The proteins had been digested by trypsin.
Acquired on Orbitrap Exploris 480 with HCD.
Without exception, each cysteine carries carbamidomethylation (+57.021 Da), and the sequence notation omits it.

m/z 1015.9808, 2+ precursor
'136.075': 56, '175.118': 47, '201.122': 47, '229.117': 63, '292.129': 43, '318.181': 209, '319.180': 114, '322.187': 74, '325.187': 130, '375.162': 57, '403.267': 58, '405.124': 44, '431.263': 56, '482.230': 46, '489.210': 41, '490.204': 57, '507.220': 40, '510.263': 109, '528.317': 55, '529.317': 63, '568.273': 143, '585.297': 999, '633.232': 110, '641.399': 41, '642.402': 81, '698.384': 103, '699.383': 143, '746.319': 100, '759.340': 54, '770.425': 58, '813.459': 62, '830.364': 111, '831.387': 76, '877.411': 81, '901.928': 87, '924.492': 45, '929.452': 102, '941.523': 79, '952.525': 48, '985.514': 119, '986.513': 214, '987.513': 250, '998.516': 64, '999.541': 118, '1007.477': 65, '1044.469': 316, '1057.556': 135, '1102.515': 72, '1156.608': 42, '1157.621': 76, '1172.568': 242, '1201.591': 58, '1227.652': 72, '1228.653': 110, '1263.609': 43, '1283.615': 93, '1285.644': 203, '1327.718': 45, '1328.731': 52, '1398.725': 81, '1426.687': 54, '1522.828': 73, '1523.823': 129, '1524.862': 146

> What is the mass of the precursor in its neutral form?
That works out to 2029.947 Da: (m/z − 1.00728) × 2.

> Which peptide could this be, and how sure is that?
- VESSDDILKDVANYYSGR	99%

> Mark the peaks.
immonium Y: 136.075
y1: 175.118
a2: 201.122
b2: 229.117
int. SSDD: 405.124
y4: 482.230
b6: 633.232
b7: 746.319
y6: 759.340
y7: 830.364
y16²⁺: 901.928
y8: 929.452
p-NH3²⁺: 1007.477
y9: 1044.469
b10: 1102.515
y10: 1172.568
b11: 1201.591
y11: 1285.644
y12: 1398.725